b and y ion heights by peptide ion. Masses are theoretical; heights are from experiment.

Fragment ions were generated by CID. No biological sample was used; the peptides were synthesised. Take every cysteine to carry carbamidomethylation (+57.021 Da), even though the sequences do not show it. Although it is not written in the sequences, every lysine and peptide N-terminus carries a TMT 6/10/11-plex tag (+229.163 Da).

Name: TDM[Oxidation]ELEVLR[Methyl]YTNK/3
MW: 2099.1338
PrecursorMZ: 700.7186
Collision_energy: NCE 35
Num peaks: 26
331.218 8 b1
376.276 18 y1
377.718 4 y4++
446.245 69 b2
462.777 5 y5++
490.319 21 y2
519.319 5 y6++
568.853 51 y7++
591.366 34 y3
593.280 5 b3
633.374 7 y8++
673.863 100 b9++
689.916 46 y9++
722.323 18 b4
754.430 72 y4
755.395 25 b10++
805.919 5 b11++
827.955 75 y11++
835.407 7 b5
862.940 7 b12++
885.469 13 y12++
924.546 4 y5
964.449 52 b6
1037.630 1 y6
1063.518 14 b7
1176.602 9 b8

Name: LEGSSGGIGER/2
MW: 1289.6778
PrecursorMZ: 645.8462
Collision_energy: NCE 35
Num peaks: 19
304.162 2 y2
343.254 44 b1
361.183 6 y3
472.297 79 b2
474.267 7 y4
529.318 14 b3
531.289 8 y5
588.310 19 y6
616.350 17 b4
675.342 18 y7
703.382 15 b5
760.404 14 b6
762.374 14 y8
817.425 54 b7
819.396 100 y9
930.509 76 b8
948.438 82 y10
987.531 23 b9
1116.573 71 b10

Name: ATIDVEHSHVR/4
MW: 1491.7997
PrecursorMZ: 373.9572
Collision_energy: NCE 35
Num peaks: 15
175.119 1 y1
249.643 1 y4++
274.187 1 y2
288.488 9 y7+++
301.207 2 b1
318.172 4 y5++
326.830 26 y8+++
382.694 6 y6++
402.255 30 b2
432.228 28 y7++
489.741 100 y8++
498.278 2 y4
515.339 11 b3
546.283 2 y9++
630.366 4 b4

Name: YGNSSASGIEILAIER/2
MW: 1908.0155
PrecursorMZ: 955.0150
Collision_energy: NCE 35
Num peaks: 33
304.162 4 y2
393.234 26 b1
417.246 11 y3
450.255 15 b2
478.792 1 y8++
488.283 16 y4
564.298 31 b3
586.338 2 y11++
601.367 22 y5
629.854 1 y12++
651.330 27 b4
673.370 4 y13++
714.451 65 y6
730.391 5 y14++
738.362 36 b5
758.902 2 y15++
809.399 48 b6
843.493 31 y7
896.431 46 b7
1013.599 41 y9
1066.537 46 b9
1100.631 56 y10
1171.668 44 y11
1195.579 100 b10
1258.700 51 y12
1308.663 56 b11
1345.732 49 y13
1421.747 46 b12
1459.775 22 y14
1492.785 40 b13
1516.797 84 y15
1605.869 21 b14
1734.911 71 b15

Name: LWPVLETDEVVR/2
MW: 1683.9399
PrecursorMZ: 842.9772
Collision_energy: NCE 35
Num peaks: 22
343.254 35 b1
373.256 4 y3
502.298 36 y4
529.334 51 b2
530.288 8 y9++
578.814 1 y10++
617.325 2 y5
626.386 2 b3
671.854 6 y11++
718.373 15 y6
725.455 13 b4
847.416 1 y7
960.500 7 y8
967.581 13 b6
1059.568 5 y9
1068.629 2 b7
1156.621 100 y10
1183.656 28 b8
1312.699 7 b9
1342.700 38 y11
1411.767 5 b10
1510.835 7 b11

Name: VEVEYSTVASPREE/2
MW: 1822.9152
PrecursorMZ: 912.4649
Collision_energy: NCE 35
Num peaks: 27
329.239 19 b1
433.204 2 y3
458.281 55 b2
488.241 2 y9++
530.257 27 y4
557.350 33 b3
569.772 1 y10++
617.289 24 y5
686.392 79 b4
688.326 28 y6
748.349 2 y13++
774.417 31 b12++
787.394 22 y7
838.938 100 b13++
849.456 37 b5
888.442 31 y8
936.488 23 b6
975.474 36 y9
1037.535 22 b7
1136.604 30 b8
1138.537 81 y10
1207.641 39 b9
1267.580 41 y11
1294.673 33 b10
1366.649 45 y12
1391.726 1 b11
1495.691 50 y13

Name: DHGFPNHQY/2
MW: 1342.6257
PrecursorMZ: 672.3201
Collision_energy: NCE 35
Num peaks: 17
310.140 3 y2
345.197 15 b1
447.199 6 y3
449.224 2 b6++
482.256 6 b2
517.754 23 b7++
539.278 6 b3
561.242 1 y4
581.783 100 b8++
658.294 28 y5
686.346 43 b4
783.399 2 b5
805.363 3 y6
862.384 4 y7
897.442 16 b6
999.443 11 y8
1034.500 18 b7

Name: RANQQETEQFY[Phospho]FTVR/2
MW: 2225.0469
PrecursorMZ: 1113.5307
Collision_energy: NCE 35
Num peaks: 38
375.235 6 y3
386.271 21 b1
457.308 4 b2
520.734 1 y7++
522.303 15 y4
529.283 4 b7++
571.351 23 b3
585.255 3 y8++
593.804 3 b8++
657.834 7 b9++
699.410 21 b4
700.300 12 y10++
731.368 12 b10++
764.329 2 y11++
765.333 21 y5
827.469 33 b5
828.359 18 y12++
852.883 7 b11++
885.380 5 y13++
912.402 36 y6
920.899 6 y14++
926.417 19 b12++
956.511 100 b6
1026.475 36 b14++
1040.460 24 y7
1057.559 47 b7
1169.503 21 y8
1186.601 96 b8
1270.550 57 y9
1314.660 27 b9
1399.593 8 y10
1461.728 24 b10
1655.710 1 y12
1704.758 8 b11
1769.753 6 y13
1840.790 27 y14
1851.826 13 b12
1952.874 4 b13

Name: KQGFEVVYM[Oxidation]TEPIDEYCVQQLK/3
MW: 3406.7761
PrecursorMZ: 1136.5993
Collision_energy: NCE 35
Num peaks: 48
376.276 15 y1
460.292 1 b4++
489.360 16 y2
524.813 16 b5++
574.347 23 b6++
587.428 4 b1
617.418 11 y3
623.882 39 b7++
705.413 22 b8++
715.487 1 b2
745.477 27 y4
778.931 27 b9++
811.427 34 y11++
829.455 22 b10++
844.545 15 y5
875.948 2 y12++
893.976 100 b11++
919.577 2 b4
926.472 3 y13++
942.503 12 b12++
999.045 34 b13++
999.989 6 y14++
1004.576 27 y6
1048.619 6 b5
1056.558 43 b14++
1081.521 8 y15++
1121.079 12 b15++
1147.688 10 b6
1167.639 23 y7
1202.611 17 b16++
1245.111 4 y18++
1246.756 24 b7
1282.626 15 b17++
1296.682 27 y8
1318.645 2 y19++
1332.161 23 b18++
1396.190 19 b19++
1409.819 13 b8
1411.709 31 y9
1460.219 24 b20++
1516.761 37 b21++
1524.793 6 y10
1556.855 6 b9
1621.846 98 y11
1657.902 4 b10
1750.888 9 y12
1786.945 29 b11
1851.936 5 y13

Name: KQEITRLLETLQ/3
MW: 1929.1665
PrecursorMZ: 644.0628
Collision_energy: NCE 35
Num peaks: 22
260.160 5 y2
294.218 5 b1++
358.247 5 b2++
422.768 16 b3++
479.310 5 b4++
487.287 1 y8++
529.834 7 b5++
587.428 7 b1
607.885 7 b6++
608.351 9 y10++
664.427 5 b7++
720.969 11 b8++
785.490 66 b9++
836.014 48 b10++
844.529 2 b3
872.520 2 y7
892.556 100 b11++
957.613 1 b4
973.568 5 y8
1086.652 6 y9
1215.694 1 y10
1343.753 1 y11